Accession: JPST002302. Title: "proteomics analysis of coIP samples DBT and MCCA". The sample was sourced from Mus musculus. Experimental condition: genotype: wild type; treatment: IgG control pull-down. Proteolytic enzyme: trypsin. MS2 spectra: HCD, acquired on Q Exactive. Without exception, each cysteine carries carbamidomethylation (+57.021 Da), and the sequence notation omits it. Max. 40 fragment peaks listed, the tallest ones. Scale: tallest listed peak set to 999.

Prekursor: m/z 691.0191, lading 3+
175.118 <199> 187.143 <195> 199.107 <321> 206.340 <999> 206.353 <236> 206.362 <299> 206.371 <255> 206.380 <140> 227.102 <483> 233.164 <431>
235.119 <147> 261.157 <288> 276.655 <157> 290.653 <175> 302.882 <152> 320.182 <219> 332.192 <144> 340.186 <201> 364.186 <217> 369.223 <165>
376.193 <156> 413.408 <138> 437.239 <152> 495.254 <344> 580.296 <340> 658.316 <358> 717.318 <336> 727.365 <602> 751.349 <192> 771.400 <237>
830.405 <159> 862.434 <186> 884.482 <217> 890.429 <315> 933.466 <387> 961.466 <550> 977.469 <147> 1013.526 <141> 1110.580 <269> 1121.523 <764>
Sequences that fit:
1. [Delta:H(2)C(2)]-RHPYFYAPELLYYANK (prob. 85%)
Theoretical neutral mass: 2070.0363 Da | Intensity explained: 45% | Bond coverage: 12 of 15 | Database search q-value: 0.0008 | Protein match: Albumin (ALB, P02769) | Precursor neutral mass: 2070.035 Da | Order taken from the database: R1-H2, P3-Y4, N15-K16
Ion assignments: 261.157 y2; 290.653 b4(2+); 320.182 b2; 332.192 y3; 340.186 internal-PEL; 364.186 b5(2+); 495.254 y4; 580.296 b4; 658.316 y5; 727.365 b5; 771.400 y6; 862.434 a6; 884.482 y7; 890.429 b6; 933.466 a7; 961.466 b7; 1013.526 y8; 1110.580 y9